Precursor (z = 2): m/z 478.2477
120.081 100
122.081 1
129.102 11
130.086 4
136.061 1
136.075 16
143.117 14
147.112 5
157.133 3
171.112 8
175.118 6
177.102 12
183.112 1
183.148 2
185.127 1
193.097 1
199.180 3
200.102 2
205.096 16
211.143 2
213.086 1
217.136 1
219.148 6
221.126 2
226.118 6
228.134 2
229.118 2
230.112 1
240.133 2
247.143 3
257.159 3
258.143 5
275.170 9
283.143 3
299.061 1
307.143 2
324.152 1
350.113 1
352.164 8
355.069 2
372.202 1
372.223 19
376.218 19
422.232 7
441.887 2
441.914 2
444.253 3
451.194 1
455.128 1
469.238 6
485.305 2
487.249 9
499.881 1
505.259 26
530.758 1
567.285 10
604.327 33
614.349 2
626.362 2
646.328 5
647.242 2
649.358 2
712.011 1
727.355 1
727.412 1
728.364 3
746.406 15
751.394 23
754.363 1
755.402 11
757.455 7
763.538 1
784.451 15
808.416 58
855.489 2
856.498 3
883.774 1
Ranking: {"FGFVETQK": "confident, 99%"}
Elemental formula: C45H66N10O13 | Error: -0.2 ppm | Share of listed intensity explained: 63% | Measured neutral mass: 954.481 Da
Assignments:
ion	m/z
y1	147.11
y2	275.17
y3	376.22
y4	505.26
y5	604.33
y6	751.39
y7	808.42
b2	205.10
b3	352.16
y1-H2O	129.10
y1-NH3	130.09
y2-H2O	257.16
y2-NH3	258.14
y4-H2O	487.25
a2	177.10
precursor-H2O(2+)	469.24
int. FV-CO	219.15
int. VE	229.12
int. TQ	230.11
int. FV	247.14
immonium F	120.08

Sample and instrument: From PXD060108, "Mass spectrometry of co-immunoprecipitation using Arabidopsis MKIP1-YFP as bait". The biological source of the sample is Arabidopsis thaliana. Conditions of this sample: strain: Col-0; extract: anti-YFP co-immunoprecipitate. The digesting enzyme was trypsin. The instrument used was Q Exactive. Processing: isotope clusters collapsed and converted to charge 1; other peaks left as measured.